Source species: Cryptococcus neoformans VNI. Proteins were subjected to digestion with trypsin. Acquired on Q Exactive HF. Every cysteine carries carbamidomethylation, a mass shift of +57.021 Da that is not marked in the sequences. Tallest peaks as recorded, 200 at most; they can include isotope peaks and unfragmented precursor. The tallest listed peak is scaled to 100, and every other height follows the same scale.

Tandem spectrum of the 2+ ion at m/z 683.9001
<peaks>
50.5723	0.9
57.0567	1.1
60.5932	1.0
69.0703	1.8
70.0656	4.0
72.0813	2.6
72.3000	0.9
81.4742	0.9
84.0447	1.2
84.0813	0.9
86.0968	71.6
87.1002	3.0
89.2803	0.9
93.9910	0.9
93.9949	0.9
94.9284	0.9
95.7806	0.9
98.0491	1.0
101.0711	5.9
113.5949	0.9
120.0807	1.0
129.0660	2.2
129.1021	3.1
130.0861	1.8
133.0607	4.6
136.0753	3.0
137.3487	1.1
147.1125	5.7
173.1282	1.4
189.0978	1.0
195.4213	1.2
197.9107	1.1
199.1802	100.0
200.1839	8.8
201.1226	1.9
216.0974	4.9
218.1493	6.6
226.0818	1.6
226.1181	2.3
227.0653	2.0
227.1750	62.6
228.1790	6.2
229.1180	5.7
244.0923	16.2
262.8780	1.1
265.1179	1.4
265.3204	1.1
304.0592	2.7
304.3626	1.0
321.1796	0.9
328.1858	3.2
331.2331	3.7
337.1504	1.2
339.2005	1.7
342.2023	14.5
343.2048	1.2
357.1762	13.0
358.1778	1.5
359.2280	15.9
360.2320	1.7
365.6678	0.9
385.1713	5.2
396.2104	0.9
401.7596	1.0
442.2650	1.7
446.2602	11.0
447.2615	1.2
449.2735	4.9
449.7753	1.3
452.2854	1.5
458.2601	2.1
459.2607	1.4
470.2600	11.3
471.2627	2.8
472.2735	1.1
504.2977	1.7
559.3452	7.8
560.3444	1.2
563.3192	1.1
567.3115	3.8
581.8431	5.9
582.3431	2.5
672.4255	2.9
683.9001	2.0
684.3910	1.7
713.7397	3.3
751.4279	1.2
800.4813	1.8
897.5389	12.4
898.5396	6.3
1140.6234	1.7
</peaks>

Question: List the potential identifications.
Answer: IIDQPQIIDIAK
Match confidence: 0.99

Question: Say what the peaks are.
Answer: 70.0656: imm(P), 84.0447: imm(Q-NH3), 84.0813: imm(K-NH3), 86.0968: imm(L/I), 87.1002: imm(L/I) 13C, 101.0711: imm(Q), 129.1021: y1-H2O, 130.0861: y1-NH3, 147.1125: y1, 199.1802: a2, 200.1839: a2 13C, 201.1226: y2-NH3, 216.0974: internal-DQ-CO, 218.1493: y2, 226.1181: internal-QP, 227.1750: b2, 228.1790: b2 13C, 229.1180: internal-ID, 244.0923: internal-DQ, 331.2331: y3, 339.2005: internal-PQI, 342.2023: b3, 343.2048: b3 13C, 357.1762: internal-IDQ, 358.1778: internal-IDQ 13C, 442.2650: a4, 446.2602: y4, 447.2615: y4 13C, 449.2735: y8++, 449.7753: y8++ 13C, 452.2854: internal-PQII, 470.2600: b4, 471.2627: b4 13C, 504.2977: y9-H2O++, 559.3452: y5, 560.3444: y5 13C, 567.3115: b5, 672.4255: y6, 683.9001: prec++, 800.4813: y7, 897.5389: y8, 898.5396: y8 13C, 1140.6234: y10